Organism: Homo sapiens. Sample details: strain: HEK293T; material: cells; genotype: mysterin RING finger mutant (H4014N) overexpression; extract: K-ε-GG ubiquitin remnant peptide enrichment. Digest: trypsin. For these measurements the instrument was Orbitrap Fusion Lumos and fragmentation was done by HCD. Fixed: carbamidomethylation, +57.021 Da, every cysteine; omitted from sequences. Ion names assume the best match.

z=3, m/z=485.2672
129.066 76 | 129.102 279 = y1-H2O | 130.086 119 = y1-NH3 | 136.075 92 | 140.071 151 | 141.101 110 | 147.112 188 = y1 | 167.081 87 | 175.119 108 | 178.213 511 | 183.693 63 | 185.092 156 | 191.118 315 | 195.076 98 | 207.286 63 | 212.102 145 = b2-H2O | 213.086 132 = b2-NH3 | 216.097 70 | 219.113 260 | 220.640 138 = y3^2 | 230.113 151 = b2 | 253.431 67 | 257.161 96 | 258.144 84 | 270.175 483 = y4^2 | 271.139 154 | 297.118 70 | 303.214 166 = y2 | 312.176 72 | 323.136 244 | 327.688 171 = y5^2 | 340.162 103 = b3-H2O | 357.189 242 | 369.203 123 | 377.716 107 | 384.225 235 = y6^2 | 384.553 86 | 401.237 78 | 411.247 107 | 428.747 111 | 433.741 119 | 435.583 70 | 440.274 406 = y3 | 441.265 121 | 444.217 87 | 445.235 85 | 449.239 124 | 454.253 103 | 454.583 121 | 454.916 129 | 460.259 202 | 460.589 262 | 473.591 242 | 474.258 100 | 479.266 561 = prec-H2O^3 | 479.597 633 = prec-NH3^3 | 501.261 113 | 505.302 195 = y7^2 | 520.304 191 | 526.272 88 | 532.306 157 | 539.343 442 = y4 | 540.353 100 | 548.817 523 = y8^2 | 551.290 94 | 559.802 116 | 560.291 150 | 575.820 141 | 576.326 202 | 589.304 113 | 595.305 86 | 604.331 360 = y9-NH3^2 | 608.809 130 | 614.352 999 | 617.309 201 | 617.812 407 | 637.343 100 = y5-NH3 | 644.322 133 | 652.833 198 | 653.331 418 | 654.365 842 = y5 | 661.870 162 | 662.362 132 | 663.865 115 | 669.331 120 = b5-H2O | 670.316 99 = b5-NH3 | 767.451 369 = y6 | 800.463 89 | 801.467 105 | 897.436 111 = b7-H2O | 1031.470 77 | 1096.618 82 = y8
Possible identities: {"QTQSK(gg)IDVHRK": "very high"}
Theoretical neutral mass: 1452.7797 Da
Bonds covered: 9 of 10
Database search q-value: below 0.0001
Observed mass: 1452.780 Da
Order not shown by the fragments: Q1-T2